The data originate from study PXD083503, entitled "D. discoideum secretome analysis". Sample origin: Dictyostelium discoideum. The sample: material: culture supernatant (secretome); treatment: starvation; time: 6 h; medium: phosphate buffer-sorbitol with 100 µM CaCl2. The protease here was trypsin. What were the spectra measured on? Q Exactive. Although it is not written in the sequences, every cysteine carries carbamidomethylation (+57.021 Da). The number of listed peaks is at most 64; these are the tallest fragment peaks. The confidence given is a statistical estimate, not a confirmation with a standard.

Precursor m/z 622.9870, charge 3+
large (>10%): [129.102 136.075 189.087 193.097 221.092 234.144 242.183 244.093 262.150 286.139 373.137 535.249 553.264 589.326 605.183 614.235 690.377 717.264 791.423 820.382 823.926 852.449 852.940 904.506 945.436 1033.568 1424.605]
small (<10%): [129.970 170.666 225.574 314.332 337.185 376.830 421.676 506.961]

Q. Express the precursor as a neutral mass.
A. The expression (m/z − 1.00728) × 3 evaluates to 1865.939 Da.

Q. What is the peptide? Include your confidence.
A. {"YGNEEIKEITTNQLSK": "99%"}

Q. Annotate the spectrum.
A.
234.14: y2
589.33: y5
690.38: y6
791.42: y7
904.51: y8
1033.57: y9
823.93: y14++
852.45: y15++
221.09: b2
129.10: y1-H2O
337.19: y6-NH3++
945.44: b8-H2O
193.10: a2
244.09: int(NE)
373.14: int(NEE)
136.08: imm(Y)

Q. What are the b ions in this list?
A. b2.

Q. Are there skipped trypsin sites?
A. No cut occurred after K7, so the count is 1.

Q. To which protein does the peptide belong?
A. CMP/dCMP-type deaminase domain-containing protein (DDB_G0286161, Q54M63), residues 47 to 62.

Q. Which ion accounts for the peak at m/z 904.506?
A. The m/z 904.506 peak is y8, meaning the last 8 residues (ITTNQLSK), charge 1+.